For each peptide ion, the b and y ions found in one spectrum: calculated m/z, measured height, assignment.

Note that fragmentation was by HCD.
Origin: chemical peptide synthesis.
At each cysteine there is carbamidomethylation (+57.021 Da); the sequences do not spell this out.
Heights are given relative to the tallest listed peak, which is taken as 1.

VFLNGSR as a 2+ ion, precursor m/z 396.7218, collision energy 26
productMz:175.119 | abundance:0.02 | ion:y1
productMz:247.144 | abundance:0.26 | ion:b2
productMz:262.151 | abundance:0.01 | ion:y2
productMz:273.653 | abundance:0.01 | ion:y5^2
productMz:319.172 | abundance:0.07 | ion:y3
productMz:347.188 | abundance:0.03 | ion:y6^2
productMz:360.228 | abundance:0.01 | ion:b3
productMz:433.215 | abundance:0.36 | ion:y4
productMz:546.299 | abundance:1.00 | ion:y5
productMz:693.368 | abundance:0.34 | ion:y6

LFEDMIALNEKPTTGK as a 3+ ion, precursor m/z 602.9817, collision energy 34
productMz:147.113 | abundance:0.52 | ion:y1
productMz:204.134 | abundance:0.19 | ion:y2
productMz:261.160 | abundance:0.58 | ion:b2
productMz:305.182 | abundance:0.18 | ion:y3
productMz:437.735 | abundance:0.12 | ion:y8^2
productMz:494.277 | abundance:0.21 | ion:y9^2
productMz:503.282 | abundance:1.00 | ion:y5
productMz:529.796 | abundance:0.36 | ion:y10^2
productMz:586.338 | abundance:0.16 | ion:y11^2
productMz:631.377 | abundance:0.24 | ion:y6
productMz:651.858 | abundance:0.13 | ion:y12^2
productMz:701.358 | abundance:0.09 | ion:b12^2
productMz:709.371 | abundance:0.28 | ion:y13^2
productMz:749.354 | abundance:0.18 | ion:b6
productMz:760.420 | abundance:0.22 | ion:y7
productMz:773.893 | abundance:0.28 | ion:y14^2
productMz:847.427 | abundance:0.19 | ion:y15^2
productMz:874.463 | abundance:0.57 | ion:y8
productMz:987.547 | abundance:0.45 | ion:y9
productMz:1058.584 | abundance:0.74 | ion:y10

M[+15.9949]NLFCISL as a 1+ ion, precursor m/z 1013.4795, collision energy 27
productMz:262.086 | abundance:0.44 | ion:b2
productMz:332.218 | abundance:0.02 | ion:y3
productMz:375.170 | abundance:1.00 | ion:b3
productMz:492.249 | abundance:0.07 | ion:y4
productMz:522.238 | abundance:0.36 | ion:b4
productMz:639.317 | abundance:0.04 | ion:y5
productMz:682.269 | abundance:0.28 | ion:b5
productMz:752.401 | abundance:0.02 | ion:y6
productMz:795.353 | abundance:0.17 | ion:b6
productMz:882.385 | abundance:0.06 | ion:b7

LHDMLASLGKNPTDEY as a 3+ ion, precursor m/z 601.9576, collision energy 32
productMz:182.081 | abundance:1.00 | ion:y1
productMz:251.150 | abundance:0.36 | ion:b2
productMz:305.655 | abundance:0.01 | ion:b5^2
productMz:311.124 | abundance:0.03 | ion:y2
productMz:341.173 | abundance:0.01 | ion:b6^2
productMz:366.177 | abundance:0.23 | ion:b3
productMz:384.689 | abundance:0.03 | ion:b7^2
productMz:426.151 | abundance:0.02 | ion:y3
productMz:497.218 | abundance:0.22 | ion:b4
productMz:518.751 | abundance:0.01 | ion:y9^2
productMz:527.198 | abundance:0.01 | ion:y4
productMz:533.789 | abundance:0.01 | ion:b10^2
productMz:590.811 | abundance:0.06 | ion:b11^2
productMz:610.302 | abundance:0.23 | ion:b5
productMz:624.251 | abundance:0.13 | ion:y5
productMz:639.337 | abundance:0.02 | ion:b12^2
productMz:681.339 | abundance:0.24 | ion:b6
productMz:689.861 | abundance:0.02 | ion:b13^2
productMz:738.294 | abundance:0.02 | ion:y6
productMz:747.375 | abundance:0.08 | ion:b14^2
productMz:768.371 | abundance:0.16 | ion:b7
productMz:811.896 | abundance:0.03 | ion:b15^2
productMz:866.389 | abundance:0.03 | ion:y7
productMz:881.455 | abundance:0.04 | ion:b8
productMz:923.411 | abundance:0.16 | ion:y8
productMz:938.476 | abundance:0.03 | ion:b9
productMz:1036.495 | abundance:0.02 | ion:y9
productMz:1066.571 | abundance:0.01 | ion:b10
productMz:1123.527 | abundance:0.01 | ion:y10
productMz:1180.614 | abundance:0.02 | ion:b11

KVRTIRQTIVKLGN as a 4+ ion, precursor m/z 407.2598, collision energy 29
productMz:133.061 | abundance:0.70 | ion:y1
productMz:190.082 | abundance:0.08 | ion:y2
productMz:228.171 | abundance:0.09 | ion:b2
productMz:303.166 | abundance:0.11 | ion:y3
productMz:328.542 | abundance:0.11 | ion:b8^3
productMz:399.259 | abundance:0.33 | ion:b10^3
productMz:431.261 | abundance:0.34 | ion:y4
productMz:466.956 | abundance:0.09 | ion:y12^3
productMz:492.309 | abundance:0.23 | ion:b8^2
productMz:498.659 | abundance:0.08 | ion:b13^3
productMz:499.979 | abundance:1.00 | ion:y13^3
productMz:530.330 | abundance:0.50 | ion:y5
productMz:598.385 | abundance:0.29 | ion:b10^2
productMz:598.404 | abundance:0.29 | ion:b5

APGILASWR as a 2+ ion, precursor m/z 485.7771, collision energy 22
productMz:169.097 | abundance:0.16 | ion:b2
productMz:175.119 | abundance:0.03 | ion:y1
productMz:226.119 | abundance:0.07 | ion:b3
productMz:339.203 | abundance:0.26 | ion:b4
productMz:361.198 | abundance:0.04 | ion:y2
productMz:401.732 | abundance:0.01 | ion:y7^2
productMz:448.230 | abundance:0.17 | ion:y3
productMz:450.259 | abundance:1.00 | ion:y8^2
productMz:452.287 | abundance:0.15 | ion:b5
productMz:519.267 | abundance:0.29 | ion:y4
productMz:523.324 | abundance:0.07 | ion:b6
productMz:610.356 | abundance:0.03 | ion:b7
productMz:632.352 | abundance:0.59 | ion:y5
productMz:745.436 | abundance:0.06 | ion:y6
productMz:796.435 | abundance:0.01 | ion:b8
productMz:802.457 | abundance:0.41 | ion:y7
productMz:899.510 | abundance:0.03 | ion:y8

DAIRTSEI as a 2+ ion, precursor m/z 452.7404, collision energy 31
productMz:132.102 | abundance:0.59 | ion:y1
productMz:187.071 | abundance:0.26 | ion:b2
productMz:261.145 | abundance:0.03 | ion:y2
productMz:279.156 | abundance:0.01 | ion:b5^2
productMz:300.155 | abundance:0.04 | ion:b3
productMz:348.177 | abundance:0.01 | ion:y3
productMz:387.193 | abundance:0.02 | ion:b7^2
productMz:449.224 | abundance:0.01 | ion:y4
productMz:456.257 | abundance:0.14 | ion:b4
productMz:557.304 | abundance:0.09 | ion:b5
productMz:605.325 | abundance:0.51 | ion:y5
productMz:644.336 | abundance:0.35 | ion:b6
productMz:718.409 | abundance:0.74 | ion:y6
productMz:773.379 | abundance:1.00 | ion:b7
productMz:789.446 | abundance:0.04 | ion:y7

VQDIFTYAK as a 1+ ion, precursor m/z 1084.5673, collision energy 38
productMz:147.113 | abundance:0.12 | ion:y1
productMz:218.150 | abundance:0.26 | ion:y2
productMz:228.134 | abundance:0.43 | ion:b2
productMz:343.161 | abundance:1.00 | ion:b3
productMz:381.213 | abundance:0.19 | ion:y3
productMz:456.245 | abundance:0.05 | ion:b4
productMz:482.261 | abundance:0.12 | ion:y4
productMz:629.329 | abundance:0.09 | ion:y5

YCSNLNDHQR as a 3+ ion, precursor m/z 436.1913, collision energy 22
productMz:175.119 | abundance:0.01 | ion:y1
productMz:220.622 | abundance:0.03 | ion:y3^2
productMz:278.135 | abundance:0.01 | ion:y4^2
productMz:303.178 | abundance:0.03 | ion:y2
productMz:324.101 | abundance:0.15 | ion:b2
productMz:335.157 | abundance:0.02 | ion:y5^2
productMz:391.699 | abundance:0.03 | ion:y6^2
productMz:411.133 | abundance:0.01 | ion:b3
productMz:440.236 | abundance:0.03 | ion:y3
productMz:448.720 | abundance:0.06 | ion:y7^2
productMz:492.236 | abundance:1.00 | ion:y8^2
productMz:502.698 | abundance:0.01 | ion:b8^2
productMz:525.176 | abundance:0.01 | ion:b4
productMz:555.263 | abundance:0.03 | ion:y4
productMz:572.252 | abundance:0.54 | ion:y9^2
productMz:638.260 | abundance:0.01 | ion:b5
productMz:669.306 | abundance:0.04 | ion:y5
productMz:752.303 | abundance:0.01 | ion:b6
productMz:782.390 | abundance:0.01 | ion:y6
productMz:867.330 | abundance:0.01 | ion:b7
productMz:896.433 | abundance:0.01 | ion:y7